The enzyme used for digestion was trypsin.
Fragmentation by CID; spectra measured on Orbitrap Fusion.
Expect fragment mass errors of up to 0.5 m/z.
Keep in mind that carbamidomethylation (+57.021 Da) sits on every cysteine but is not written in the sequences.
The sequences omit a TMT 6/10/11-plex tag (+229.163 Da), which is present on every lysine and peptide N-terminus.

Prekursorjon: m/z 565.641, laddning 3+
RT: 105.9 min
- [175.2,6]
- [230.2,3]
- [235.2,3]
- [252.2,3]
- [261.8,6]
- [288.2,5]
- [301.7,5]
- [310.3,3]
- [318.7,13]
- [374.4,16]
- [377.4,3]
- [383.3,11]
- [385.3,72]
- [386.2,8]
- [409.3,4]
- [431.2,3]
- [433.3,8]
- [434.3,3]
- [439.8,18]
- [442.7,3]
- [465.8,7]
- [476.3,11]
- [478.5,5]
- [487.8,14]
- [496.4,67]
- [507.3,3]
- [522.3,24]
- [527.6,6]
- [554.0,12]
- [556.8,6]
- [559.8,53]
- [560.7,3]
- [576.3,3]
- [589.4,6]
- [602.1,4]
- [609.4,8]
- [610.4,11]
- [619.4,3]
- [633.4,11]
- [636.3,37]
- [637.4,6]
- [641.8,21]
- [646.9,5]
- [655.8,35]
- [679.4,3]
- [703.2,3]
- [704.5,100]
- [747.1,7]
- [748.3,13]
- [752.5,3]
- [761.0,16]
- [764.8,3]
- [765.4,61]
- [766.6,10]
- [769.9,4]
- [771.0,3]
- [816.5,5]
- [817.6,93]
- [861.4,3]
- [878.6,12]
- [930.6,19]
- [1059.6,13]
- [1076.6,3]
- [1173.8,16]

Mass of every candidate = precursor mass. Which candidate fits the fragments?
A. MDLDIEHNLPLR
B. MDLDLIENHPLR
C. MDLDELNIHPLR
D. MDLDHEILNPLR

Which one? B, MDLDLIENHPLR. The matched b and y ions number 14 for A, 23 for B, 14 for C and 11 for D.

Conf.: very strong, 99%
Annotated peaks:
ion	m/z
y1	175.2
y4^2+	261.8
y2	288.2
y5^2+	318.7
y6-H2O^2+	374.4
y6^2+	383.3
y3	385.3
y3 isotope	386.2
y7^2+	439.8
b6^2+	465.8
b2	476.3
y8-NH3^2+ or y8-H2O^2+	487.8
y8^2+	496.4
y4	522.3
y9^2+	554.0
prec-H2O^3+	559.8
b3	589.4
y10^2+	610.4
y5-NH3	619.4
y5	636.3
y5 isotope	637.4
b9^2+	655.8
b4 or b10^2+	704.5
y6-NH3	748.3
b11^2+	761.0
y6	765.4
y6 isotope	766.6
b5	817.6
y7	878.6
b6	930.6
b7	1059.6
b8	1173.8